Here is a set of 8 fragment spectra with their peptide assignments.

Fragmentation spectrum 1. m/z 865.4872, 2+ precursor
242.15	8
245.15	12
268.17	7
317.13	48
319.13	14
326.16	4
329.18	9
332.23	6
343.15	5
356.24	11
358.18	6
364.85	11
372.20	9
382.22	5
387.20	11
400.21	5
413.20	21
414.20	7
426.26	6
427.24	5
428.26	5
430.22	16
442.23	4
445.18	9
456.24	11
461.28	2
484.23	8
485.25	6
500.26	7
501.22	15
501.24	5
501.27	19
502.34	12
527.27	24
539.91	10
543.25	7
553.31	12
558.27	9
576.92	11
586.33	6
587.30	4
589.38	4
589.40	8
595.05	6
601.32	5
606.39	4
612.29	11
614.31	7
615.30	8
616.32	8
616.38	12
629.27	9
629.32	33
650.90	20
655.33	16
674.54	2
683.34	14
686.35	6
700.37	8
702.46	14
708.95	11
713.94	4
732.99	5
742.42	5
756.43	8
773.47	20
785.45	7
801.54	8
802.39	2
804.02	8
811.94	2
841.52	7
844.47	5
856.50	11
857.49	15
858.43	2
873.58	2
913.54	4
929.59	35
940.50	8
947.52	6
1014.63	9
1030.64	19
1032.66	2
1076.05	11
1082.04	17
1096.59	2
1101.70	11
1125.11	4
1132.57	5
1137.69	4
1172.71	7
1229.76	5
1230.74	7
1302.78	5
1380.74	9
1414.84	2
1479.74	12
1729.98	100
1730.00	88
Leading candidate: NAMLAGAATGAVLSAVGKK (0.99)
Modifications: none
Intensity explained: 36%
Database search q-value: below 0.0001
Protein: Outer envelope pore protein 16-1, chloroplastic (OEP161, Q9ZV24)
Matched peaks:
b(3): 317.13
y(3): 332.23
b(4): 430.22
b(5)-NH3: 484.23
y(5): 502.34
b(6): 558.27
y(6): 589.38
a(7): 601.32
b(7)-NH3: 612.29
b(7): 629.32
y(15) 2+: 650.90
b(8)-NH3: 683.34
y(7): 702.46
y(8): 801.54
parent-H2O 2+: 856.50
b(10): 858.43
y(10): 929.59
y(11): 1030.64
y(13): 1172.71
b(16)-H2O: 1380.74
parent: 1729.98

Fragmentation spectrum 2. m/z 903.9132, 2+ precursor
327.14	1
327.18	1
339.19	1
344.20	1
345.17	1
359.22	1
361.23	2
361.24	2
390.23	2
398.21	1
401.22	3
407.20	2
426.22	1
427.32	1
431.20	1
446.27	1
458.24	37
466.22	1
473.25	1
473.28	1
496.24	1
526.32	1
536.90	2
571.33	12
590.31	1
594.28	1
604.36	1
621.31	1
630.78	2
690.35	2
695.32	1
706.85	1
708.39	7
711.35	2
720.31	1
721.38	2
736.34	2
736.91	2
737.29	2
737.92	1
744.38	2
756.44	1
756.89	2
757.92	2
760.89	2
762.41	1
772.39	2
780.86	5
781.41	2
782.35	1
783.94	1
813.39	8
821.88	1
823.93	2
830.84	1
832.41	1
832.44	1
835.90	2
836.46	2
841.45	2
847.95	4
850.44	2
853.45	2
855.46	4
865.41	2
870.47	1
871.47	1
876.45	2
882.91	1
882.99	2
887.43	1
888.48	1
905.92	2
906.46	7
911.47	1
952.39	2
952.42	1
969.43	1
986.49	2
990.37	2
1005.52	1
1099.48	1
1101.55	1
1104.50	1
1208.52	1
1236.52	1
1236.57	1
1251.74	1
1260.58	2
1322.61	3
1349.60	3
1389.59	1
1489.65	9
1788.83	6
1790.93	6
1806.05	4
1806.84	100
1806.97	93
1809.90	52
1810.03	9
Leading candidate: FVATEC(+57.02)EDFHLPEGR (0.90)
Modifications: carbamidomethylation on C6
Intensity explained: 38%
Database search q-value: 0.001
Protein: Hexokinase-1 (HXK1, Q42525)
Matched peaks:
b(4)-H2O: 401.22
y(4): 458.24
y(5): 571.33
y(6): 708.39
y(12)-H2O 2+: 736.34
y(13) 2+: 780.86
y(14)-NH3 2+: 821.88
y(7): 855.46
b(8): 952.39
a(10): 1208.52
b(10): 1236.52
b(11): 1349.60
y(12): 1489.65
parent: 1806.84

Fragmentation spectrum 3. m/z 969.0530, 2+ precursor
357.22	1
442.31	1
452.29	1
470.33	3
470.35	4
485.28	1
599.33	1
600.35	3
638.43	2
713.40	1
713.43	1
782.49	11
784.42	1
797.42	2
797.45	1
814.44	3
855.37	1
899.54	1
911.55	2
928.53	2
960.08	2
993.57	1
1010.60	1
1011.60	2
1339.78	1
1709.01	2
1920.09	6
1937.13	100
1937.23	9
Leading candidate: DLKLENTLLDGSPAPLLK (0.99)
Modifications: none
Intensity explained: 79%
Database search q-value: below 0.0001
Matched peaks:
b(3): 357.22
b(4)-H2O: 452.29
y(4): 470.33
b(5): 599.33
y(6): 638.43
b(6): 713.40
y(8): 782.49
b(7)-NH3: 797.42
b(7): 814.44
y(17) 2+: 911.55
y(10)-NH3: 993.57
y(10): 1010.60
y(10) iso1: 1011.60
y(16): 1709.01
parent: 1937.13

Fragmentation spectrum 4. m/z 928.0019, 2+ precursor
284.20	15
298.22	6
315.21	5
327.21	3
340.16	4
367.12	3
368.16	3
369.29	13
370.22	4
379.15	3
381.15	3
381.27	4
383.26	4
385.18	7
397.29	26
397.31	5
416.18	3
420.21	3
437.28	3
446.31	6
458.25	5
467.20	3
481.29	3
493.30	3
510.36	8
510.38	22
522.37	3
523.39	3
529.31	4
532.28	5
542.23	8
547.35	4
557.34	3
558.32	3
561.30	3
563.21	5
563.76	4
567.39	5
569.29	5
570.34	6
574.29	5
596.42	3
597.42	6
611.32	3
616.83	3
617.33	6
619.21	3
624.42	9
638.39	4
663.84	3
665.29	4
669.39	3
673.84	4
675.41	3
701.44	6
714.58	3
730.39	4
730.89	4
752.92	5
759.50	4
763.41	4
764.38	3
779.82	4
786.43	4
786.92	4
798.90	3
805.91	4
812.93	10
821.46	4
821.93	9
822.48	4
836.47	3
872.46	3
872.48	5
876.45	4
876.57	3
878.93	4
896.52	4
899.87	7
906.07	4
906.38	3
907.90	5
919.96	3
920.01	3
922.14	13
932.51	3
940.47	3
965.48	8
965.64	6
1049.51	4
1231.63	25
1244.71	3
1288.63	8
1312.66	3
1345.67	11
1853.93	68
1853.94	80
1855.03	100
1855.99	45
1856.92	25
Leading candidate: IVALIGGPC(+57.02)SEGPGTIVSK (0.90)
Modifications: carbamidomethylation on C9
Intensity explained: 16%
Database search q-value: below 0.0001
Matched peaks:
b(3): 284.20
y(3)-H2O: 315.21
a(4): 369.29
b(4): 397.29
b(5): 510.36
y(5): 547.35
b(6): 567.39
a(7): 596.42
b(7): 624.42
y(7): 701.44
y(17)-H2O 2+: 812.93
y(17) 2+: 821.93
y(13): 1288.63
y(14): 1345.67

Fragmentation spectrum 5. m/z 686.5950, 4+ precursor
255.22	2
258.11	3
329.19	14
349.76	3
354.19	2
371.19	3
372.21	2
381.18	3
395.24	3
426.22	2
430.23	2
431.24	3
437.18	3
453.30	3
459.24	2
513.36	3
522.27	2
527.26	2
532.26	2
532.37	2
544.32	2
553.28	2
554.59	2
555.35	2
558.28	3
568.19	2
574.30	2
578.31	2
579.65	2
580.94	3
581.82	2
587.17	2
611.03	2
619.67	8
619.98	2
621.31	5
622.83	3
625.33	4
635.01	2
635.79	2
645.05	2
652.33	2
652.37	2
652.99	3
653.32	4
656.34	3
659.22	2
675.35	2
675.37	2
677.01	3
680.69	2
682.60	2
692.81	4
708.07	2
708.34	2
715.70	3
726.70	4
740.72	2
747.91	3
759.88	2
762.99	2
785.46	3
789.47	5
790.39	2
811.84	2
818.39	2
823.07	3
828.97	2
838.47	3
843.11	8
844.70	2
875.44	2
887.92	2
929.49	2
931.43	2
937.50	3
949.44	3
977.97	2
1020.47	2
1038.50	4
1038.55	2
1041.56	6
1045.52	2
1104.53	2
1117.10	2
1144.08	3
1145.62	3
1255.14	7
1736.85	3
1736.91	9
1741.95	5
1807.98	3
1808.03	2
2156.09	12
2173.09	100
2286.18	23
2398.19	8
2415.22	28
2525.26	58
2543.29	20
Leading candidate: SLQELPSDHPFHISNHDFELKPR (0.99)
Modifications: none
Intensity explained: 56%
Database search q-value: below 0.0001
Matched peaks:
int QE: 258.11
b(3): 329.19
y(6) 2+: 395.24
y(4): 513.36
y(9) 2+: 578.31
y(15) 3+: 625.33
y(6): 789.47
b(17) 2+: 977.97
y(8): 1041.56
y(14): 1736.91
y(18): 2173.09
y(19): 2286.18
y(20)-NH3: 2398.19
y(20): 2415.22
y(21)-H2O: 2525.26
y(21): 2543.29

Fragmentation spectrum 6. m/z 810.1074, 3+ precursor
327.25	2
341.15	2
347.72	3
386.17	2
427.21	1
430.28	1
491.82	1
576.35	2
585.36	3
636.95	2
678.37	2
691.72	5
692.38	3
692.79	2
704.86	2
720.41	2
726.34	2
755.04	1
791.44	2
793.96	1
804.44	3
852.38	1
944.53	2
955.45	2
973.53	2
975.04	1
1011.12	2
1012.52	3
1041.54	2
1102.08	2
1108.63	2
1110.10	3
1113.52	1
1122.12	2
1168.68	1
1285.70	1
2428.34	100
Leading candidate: LIEGAGHLPQEDWPEKVVAALR (0.90)
Modifications: none
Intensity explained: 65%
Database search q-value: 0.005
Matched peaks:
y(4): 430.28
y(9) 2+: 491.82
b(7): 678.37
b(8): 791.44
parent-NH3 3+: 804.44
y(16) 2+: 944.53
y(10): 1168.68
parent: 2428.34

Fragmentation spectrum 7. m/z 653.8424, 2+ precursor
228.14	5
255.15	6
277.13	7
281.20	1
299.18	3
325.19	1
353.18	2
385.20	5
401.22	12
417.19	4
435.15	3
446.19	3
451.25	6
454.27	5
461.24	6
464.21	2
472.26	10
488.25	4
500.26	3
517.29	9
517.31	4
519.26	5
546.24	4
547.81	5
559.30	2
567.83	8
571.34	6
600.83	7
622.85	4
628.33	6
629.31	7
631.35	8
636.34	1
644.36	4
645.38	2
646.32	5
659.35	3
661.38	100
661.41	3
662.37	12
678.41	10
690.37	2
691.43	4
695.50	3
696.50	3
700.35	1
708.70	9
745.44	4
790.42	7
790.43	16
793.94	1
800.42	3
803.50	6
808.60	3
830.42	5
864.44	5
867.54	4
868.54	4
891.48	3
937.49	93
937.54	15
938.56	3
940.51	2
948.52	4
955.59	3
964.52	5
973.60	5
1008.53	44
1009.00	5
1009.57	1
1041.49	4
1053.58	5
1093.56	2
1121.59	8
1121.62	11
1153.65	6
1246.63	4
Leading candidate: ANLAFEPLFER (0.99)
Modifications: none
Intensity explained: 47%
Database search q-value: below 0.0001
Matched peaks:
int NL: 228.14
b(3): 299.18
b(4)-NH3: 353.18
b(5)-NH3: 500.26
b(5): 517.29
b(6)-NH3: 629.31
b(6): 646.32
y(5): 661.38
y(6): 790.42
y(7): 937.49
y(8): 1008.53
y(9): 1121.59

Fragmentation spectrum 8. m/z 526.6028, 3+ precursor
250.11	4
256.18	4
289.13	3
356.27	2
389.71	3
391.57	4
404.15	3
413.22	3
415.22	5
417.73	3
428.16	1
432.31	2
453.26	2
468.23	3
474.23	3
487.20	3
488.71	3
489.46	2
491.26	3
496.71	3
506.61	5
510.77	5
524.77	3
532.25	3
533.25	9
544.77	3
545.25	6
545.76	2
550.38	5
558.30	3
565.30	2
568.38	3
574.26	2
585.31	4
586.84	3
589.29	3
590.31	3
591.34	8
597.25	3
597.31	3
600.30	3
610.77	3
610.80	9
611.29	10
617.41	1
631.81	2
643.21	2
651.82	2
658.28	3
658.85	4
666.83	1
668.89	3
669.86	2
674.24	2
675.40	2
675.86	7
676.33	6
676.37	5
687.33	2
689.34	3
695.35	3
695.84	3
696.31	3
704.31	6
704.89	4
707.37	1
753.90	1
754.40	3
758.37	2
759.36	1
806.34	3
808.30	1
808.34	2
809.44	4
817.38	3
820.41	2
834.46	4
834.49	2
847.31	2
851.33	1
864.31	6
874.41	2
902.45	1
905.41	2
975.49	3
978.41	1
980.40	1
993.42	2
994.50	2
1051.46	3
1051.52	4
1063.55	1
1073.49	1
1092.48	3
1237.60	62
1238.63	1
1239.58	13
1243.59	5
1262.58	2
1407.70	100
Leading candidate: AVGIWGC(+57.02)KDC(+57.02)GKVK (0.99)
Modifications: carbamidomethylation on C7 and carbamidomethylation on C10
Intensity explained: 41%
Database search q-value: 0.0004
Protein: Large ribosomal subunit protein eL43y (RPL37AC, Q8RXU5)
Matched peaks:
int C(+57.02)K: 289.13
y(3)-H2O: 356.27
y(5): 591.34
b(12) 2+: 666.83
y(6)-NH3: 689.34
y(12)-H2O 2+: 695.35
y(12)-NH3 2+: 695.84
y(13) 2+: 753.90
y(7): 834.46
y(8): 994.50
y(9): 1051.52
y(10): 1237.60
y(12): 1407.70

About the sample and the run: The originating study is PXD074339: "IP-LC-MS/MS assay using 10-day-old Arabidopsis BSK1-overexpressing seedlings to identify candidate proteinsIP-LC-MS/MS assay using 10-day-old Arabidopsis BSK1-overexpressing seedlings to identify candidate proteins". In terms of species, the sample is from Arabidopsis thaliana. Recorded for this sample: material: seedlings; time: 10 days; extract: anti-GFP immunoprecipitation. The protease used was trypsin. Spectra were recorded on timsTOF Pro using CID fragmentation.